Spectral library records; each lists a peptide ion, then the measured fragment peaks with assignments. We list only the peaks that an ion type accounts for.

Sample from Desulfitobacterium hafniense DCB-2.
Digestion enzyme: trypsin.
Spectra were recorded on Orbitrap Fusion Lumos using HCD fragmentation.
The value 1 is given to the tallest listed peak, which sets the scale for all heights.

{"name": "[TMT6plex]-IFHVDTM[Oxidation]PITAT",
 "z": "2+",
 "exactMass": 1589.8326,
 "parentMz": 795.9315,
 "mz": [110.072,173.093,191.104,230.172,294.184,312.194,315.262,343.257,383.232,462.765,471.771,490.328,536.284,536.785,545.290,599.393,627.388,698.462,726.457,841.484,924.522,942.533,1025.573,1089.569],
 "ab": [0.42,0.34,0.10,0.32,0.49,0.26,0.20,0.33,0.11,0.67,0.36,0.68,0.32,0.34,0.21,0.19,1.00,0.13,0.16,0.48,0.17,0.23,0.14,0.12],
 "ann": ["imm H","y2-H2O","y2","tag ion","int(PIT-H2O)","int(PIT)","a1","b1","int(PITA)","b6-H2O++","b6++","b2","b7-H2O++","b7-H2O++ 13C","b7++","a3","b3","a4","b4","b5","b6-H2O","b6","b7-CH4SO","b7"]}
Posterior probability: 99%